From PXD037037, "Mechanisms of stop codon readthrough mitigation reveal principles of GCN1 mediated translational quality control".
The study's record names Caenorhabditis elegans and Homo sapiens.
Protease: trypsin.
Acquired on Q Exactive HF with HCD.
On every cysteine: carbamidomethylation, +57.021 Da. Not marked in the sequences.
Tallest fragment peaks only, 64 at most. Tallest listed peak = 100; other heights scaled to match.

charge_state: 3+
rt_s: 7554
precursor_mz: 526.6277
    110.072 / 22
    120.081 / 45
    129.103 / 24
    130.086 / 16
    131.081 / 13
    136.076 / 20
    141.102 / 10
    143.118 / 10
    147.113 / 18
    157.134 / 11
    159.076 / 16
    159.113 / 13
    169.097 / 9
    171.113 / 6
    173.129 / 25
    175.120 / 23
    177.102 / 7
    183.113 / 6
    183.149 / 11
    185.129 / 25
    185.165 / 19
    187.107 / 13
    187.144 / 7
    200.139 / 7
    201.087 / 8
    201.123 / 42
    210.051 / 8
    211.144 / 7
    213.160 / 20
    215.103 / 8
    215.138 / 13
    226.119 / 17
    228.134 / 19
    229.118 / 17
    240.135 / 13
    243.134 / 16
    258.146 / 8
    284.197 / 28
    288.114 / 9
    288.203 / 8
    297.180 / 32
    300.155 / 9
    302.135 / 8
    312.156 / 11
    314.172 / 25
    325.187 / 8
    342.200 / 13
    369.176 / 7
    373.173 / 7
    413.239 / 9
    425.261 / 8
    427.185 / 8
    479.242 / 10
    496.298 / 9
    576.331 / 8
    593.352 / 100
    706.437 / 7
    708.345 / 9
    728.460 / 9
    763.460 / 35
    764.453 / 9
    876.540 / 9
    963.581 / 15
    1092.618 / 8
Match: ASVDIESLGIPAHLR
Confidence: firm, 99%
Could also be: none close
Monoisotopic mass: 1576.8573 Da
Precursor error: +2.5 ppm
Bond coverage: 13 of 14
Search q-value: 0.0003
Protein: glutamate synthase (NADH) (CELE_W07E11.1, K8F7V7)
Protein's organism: Caenorhabditis elegans
Neutral mass: 1576.861 Da
Identified fragments:
110.07,H immonium
131.08,a2
159.08,b2
175.12,y1
240.14,b3-H2O
258.15,b3
284.20,int(LGI)
288.20,y2
297.18,y5++
302.14,int(SVD)
373.17,b4
425.26,y3
496.30,y4
576.33,y5-NH3
593.35,y5
706.44,y6
763.46,y7
876.54,y8
963.58,y9
1092.62,y10